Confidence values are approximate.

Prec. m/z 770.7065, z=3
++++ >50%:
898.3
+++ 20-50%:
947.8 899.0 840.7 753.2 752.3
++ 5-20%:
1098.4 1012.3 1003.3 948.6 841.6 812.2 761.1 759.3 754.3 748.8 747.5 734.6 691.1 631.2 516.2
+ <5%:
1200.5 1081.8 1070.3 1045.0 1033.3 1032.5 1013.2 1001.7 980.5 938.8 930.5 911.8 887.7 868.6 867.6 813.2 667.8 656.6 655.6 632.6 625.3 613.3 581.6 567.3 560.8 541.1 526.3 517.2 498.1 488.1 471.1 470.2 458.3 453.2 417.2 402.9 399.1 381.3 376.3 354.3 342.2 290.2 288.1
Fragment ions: {"526.3": "y6", "625.3": "y7", "867.6": "y9", "980.5": "y10", "691.1": "y14++", "747.5": "y15++", "812.2": "y16++", "840.7": "y17++", "898.3": "y18++", "947.8": "y19++", "1012.3": "y20++", "288.1": "b3", "417.2": "b4", "516.2": "b5", "631.2": "b6", "930.5": "b9", "498.1": "b5-H2O", "613.3": "b6-H2O", "517.2": "b5 iso1"}
Top hit: N[Deamidated]GDEVDGELGETLIIEVHAGGGK - 95%
Molecular formula: C97H156N26O39
Theoretical neutral mass: 2309.1023 Da
Explained intensity: 49%
Bond coverage: 11 of 22
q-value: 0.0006
Precursor neutral mass: 2309.098 Da
Residues the ladder does not order: N1-D3, G10-L13, I15-E16, H18-K23

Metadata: Sample species: Populus tremula x Populus alba. Recorded for this sample: strain: INRA 717-1B4; material: leaf; extract: chitin bead affinity pull-down, SDS-PAGE gel slice in-gel tryptic digest. The digestion used trypsin. Acquisition instrument: LTQ Orbitrap Velos. Expect fragment mass errors of up to 0.5 m/z.